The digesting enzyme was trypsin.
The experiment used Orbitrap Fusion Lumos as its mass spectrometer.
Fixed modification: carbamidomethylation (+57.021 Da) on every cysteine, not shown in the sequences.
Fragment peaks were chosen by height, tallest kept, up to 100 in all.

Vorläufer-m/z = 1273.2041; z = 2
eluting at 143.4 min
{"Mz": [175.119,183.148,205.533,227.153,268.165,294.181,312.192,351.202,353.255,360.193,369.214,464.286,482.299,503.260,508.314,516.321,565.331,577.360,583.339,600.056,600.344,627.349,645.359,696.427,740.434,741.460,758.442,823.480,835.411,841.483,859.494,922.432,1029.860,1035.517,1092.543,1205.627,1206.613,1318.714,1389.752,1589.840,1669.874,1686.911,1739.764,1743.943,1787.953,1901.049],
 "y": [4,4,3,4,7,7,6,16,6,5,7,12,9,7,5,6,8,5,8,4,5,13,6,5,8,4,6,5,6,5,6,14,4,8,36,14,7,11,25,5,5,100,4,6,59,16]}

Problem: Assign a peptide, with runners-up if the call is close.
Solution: YIGPLTITPTVALIGLSGFQAAGER
Reliability: 99%
Competing matches: none

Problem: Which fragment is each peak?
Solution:
175.119  y1 +R
503.260  y5
835.411  y8 +GFQ
922.432  y9 +S
1035.517  y10 +L
1092.543  y11 +G
1205.627  y12 +I
1318.714  y13 +L
1389.752  y14 +A
1589.840  y16 +TV
1686.911  y17 +P
1787.953  y18 +T
1901.049  y19 +I
645.359  b6
758.442  b7 +I
859.494  b8 +T
1669.874  y17-17
627.349  b6-18
740.434  b7-18
841.483  b8-18
268.165  int IGP
294.181  int PLT-18
312.192  int PLT
369.214  int GPLT
482.299  int PTVAL